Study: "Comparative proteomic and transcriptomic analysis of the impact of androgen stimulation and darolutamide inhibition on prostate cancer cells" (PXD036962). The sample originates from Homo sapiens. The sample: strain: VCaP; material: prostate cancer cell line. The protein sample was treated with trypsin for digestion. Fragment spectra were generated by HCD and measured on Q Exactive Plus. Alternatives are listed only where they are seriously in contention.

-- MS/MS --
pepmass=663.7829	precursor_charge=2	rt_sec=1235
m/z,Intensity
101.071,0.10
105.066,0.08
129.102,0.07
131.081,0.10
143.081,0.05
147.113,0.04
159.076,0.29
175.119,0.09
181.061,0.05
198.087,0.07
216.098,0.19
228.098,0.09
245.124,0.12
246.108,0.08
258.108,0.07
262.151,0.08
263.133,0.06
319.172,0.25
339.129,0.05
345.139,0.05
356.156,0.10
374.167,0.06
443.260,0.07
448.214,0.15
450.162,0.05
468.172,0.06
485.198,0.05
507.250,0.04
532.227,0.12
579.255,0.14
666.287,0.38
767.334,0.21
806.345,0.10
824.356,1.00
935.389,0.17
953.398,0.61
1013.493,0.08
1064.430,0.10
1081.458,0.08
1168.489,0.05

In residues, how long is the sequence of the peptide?
13 residues long.

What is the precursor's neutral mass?
Evaluating 2 × (m/z − 1.00728) gives 1325.551 Da.

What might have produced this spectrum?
{"TGSQEGTSMEGSR": "99%"}

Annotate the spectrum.
Q immonium 101.071; a(2) 131.081; b(2) 159.076; y(1) 175.119; int. SQ-H2O 198.087; int. SQ 216.098; b(3)-H2O 228.098; y(2)-NH3 245.124; b(3) 246.108; int. QE 258.108; y(2) 262.151; y(3) 319.172; int. SQE 345.139; b(4)-H2O 356.156; b(4) 374.167; y(4) 448.214; b(5)-H2O 485.198; y(10)-H2O^2 532.227; y(5) 579.255; y(6) 666.287; y(7) 767.334; y(8)-H2O 806.345; y(8) 824.356; y(9)-H2O 935.389; y(9) 953.398; y(10)-NH3 1064.430; y(10) 1081.458; y(11) 1168.489

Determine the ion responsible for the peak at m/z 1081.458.
m/z: 1081.458 | Ion: y(10) | Description: the last 10 residues (QEGTSMEGSR), charge 1+